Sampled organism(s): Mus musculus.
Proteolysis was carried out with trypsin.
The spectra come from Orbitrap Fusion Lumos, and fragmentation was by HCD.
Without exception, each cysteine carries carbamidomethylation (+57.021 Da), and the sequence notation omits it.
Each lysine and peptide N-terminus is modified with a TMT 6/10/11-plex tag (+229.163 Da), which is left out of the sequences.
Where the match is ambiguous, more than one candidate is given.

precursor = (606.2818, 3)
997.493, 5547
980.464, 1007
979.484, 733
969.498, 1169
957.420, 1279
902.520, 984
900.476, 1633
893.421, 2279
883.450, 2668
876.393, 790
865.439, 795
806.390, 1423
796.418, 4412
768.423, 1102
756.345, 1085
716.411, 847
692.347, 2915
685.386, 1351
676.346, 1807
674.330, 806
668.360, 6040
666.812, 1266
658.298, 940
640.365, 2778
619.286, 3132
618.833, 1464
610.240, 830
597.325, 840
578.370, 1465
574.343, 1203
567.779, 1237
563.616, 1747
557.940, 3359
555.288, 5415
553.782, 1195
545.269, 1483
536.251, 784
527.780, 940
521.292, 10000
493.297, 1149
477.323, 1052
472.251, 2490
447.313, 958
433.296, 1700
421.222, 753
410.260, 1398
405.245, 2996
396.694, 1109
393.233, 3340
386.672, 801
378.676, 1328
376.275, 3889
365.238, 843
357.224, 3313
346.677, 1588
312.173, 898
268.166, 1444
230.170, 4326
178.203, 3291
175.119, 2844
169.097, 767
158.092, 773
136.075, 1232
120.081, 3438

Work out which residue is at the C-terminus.
Arginine (R).

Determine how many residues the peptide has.
Length: 12 residues.

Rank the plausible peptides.
YQFQSNHM(ox)DM(ox)VR
How sure: 99%

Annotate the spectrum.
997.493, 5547 b6
980.464, 1007 b6-NH3
979.484, 733 b6-H2O
969.498, 1169 a6
957.420, 1279 y8-CH4SO
902.520, 984 n/a
900.476, 1633 n/a
893.421, 2279 n/a
883.450, 2668 b5
876.393, 790 n/a
865.439, 795 b5-H2O
806.390, 1423 n/a
796.418, 4412 b4
768.423, 1102 a4
756.345, 1085 y6-CH4SO
716.411, 847 n/a
692.347, 2915 n/a
685.386, 1351 n/a
676.346, 1807 n/a
674.330, 806 n/a
668.360, 6040 b3
666.812, 1266 n/a
658.298, 940 n/a
640.365, 2778 a3
619.286, 3132 y5-CH4SO
618.833, 1464 n/a
610.240, 830 n/a
597.325, 840 n/a
578.370, 1465 n/a
574.343, 1203 n/a
567.779, 1237 b7++
563.616, 1747 n/a
557.940, 3359 n/a
555.288, 5415 n/a
553.782, 1195 n/a
545.269, 1483 n/a
536.251, 784 y4
527.780, 940 n/a
521.292, 10000 b2
493.297, 1149 a2
477.323, 1052 n/a
472.251, 2490 y4-CH4SO
447.313, 958 n/a
433.296, 1700 n/a
421.222, 753 y3
410.260, 1398 n/a
405.245, 2996 n/a
396.694, 1109 n/a
393.233, 3340 b1
386.672, 801 n/a
378.676, 1328 n/a
376.275, 3889 n/a
365.238, 843 a1
357.224, 3313 y3-CH4SO
346.677, 1588 n/a
312.173, 898 n/a
268.166, 1444 n/a
230.170, 4326 tag ion
178.203, 3291 n/a
175.119, 2844 y1
169.097, 767 n/a
158.092, 773 y1-NH3
136.075, 1232 immonium Y
120.081, 3438 immonium F

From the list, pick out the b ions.
b1, b2, b3, b4, b5, b6 and b7.